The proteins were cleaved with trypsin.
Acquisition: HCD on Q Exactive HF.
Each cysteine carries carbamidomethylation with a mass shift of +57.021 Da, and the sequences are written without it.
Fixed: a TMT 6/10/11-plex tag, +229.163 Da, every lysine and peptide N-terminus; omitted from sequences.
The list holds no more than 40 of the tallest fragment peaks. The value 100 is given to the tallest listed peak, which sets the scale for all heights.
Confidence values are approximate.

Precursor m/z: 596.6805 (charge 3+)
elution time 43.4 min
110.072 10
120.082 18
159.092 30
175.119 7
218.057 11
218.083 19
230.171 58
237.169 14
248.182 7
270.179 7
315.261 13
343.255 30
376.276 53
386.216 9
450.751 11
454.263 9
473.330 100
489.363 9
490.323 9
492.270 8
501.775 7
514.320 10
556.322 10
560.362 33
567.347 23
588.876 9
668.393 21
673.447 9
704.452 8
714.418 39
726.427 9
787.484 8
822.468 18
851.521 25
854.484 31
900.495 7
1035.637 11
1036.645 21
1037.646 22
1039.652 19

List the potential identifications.
HSIFWTNLSPK [0.99]

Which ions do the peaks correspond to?
y1 +K (376.276), y2 +P (473.330), y2++ (237.169), y3 +S (560.362), y4 +L (673.447), y5 +N (787.484), b2 +HS (454.263), b3 +I (567.347), b4 +F (714.418), b5 +W (900.495), b5++ (450.751), b6-H2O++ (492.270), immonium H (110.072), immonium F (120.082), immonium W (159.092), intact tag (230.171)

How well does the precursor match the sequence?
The theoretical value, m/z 596.6785, yields a relative error of +3.4 ppm.

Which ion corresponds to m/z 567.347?
The annotation at m/z 567.347 is b3, which stands for the first 3 residues (HSI), charge 1+.

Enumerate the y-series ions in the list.
y1, y2, y3, y4 and y5.

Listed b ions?
b2, b3, b4 and b5.